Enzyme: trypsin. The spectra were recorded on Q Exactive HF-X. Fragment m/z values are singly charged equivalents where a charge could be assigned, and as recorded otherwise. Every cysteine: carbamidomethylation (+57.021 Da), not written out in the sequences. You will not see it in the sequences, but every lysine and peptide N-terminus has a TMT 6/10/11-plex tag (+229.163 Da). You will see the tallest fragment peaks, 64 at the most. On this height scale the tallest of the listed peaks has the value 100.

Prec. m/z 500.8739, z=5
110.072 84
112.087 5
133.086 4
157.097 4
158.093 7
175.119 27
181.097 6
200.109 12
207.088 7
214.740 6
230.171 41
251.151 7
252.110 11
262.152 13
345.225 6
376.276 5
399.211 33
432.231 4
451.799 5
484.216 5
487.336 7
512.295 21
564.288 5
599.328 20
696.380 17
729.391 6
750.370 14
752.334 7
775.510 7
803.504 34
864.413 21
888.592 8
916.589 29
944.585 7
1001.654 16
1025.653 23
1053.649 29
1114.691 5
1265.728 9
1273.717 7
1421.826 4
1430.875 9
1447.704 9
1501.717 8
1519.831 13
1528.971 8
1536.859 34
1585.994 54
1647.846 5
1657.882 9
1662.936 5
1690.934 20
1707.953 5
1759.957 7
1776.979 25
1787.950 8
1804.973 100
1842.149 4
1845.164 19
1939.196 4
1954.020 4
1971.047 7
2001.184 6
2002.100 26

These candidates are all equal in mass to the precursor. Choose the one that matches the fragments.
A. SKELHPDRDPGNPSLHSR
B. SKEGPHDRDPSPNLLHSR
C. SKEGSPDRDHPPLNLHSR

A
Looking at matched b and y ions, we get 16 for A, 6 for B and 6 for C.

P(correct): 0.99
Ions assigned:
110.07	imm(H)
112.09	imm(R-NH3)
158.09	y1-NH3
175.12	y1
200.11	y3 2+
230.17	intact tag
251.15	internal LH
262.15	y2
399.21	y3
484.22	internal PDRD
512.30	y4
599.33	y5
696.38	y6
775.51	a3
803.50	b3
888.59	a4
916.59	b4
1025.65	a5
1053.65	b5
1265.73	b7
1421.83	b8
1447.70	y13
1519.83	b9-NH3
1536.86	b9
1662.94	a11
1690.93	b11
1776.98	a12
1787.95	b12-NH3
1804.97	b12
1971.05	b14-H2O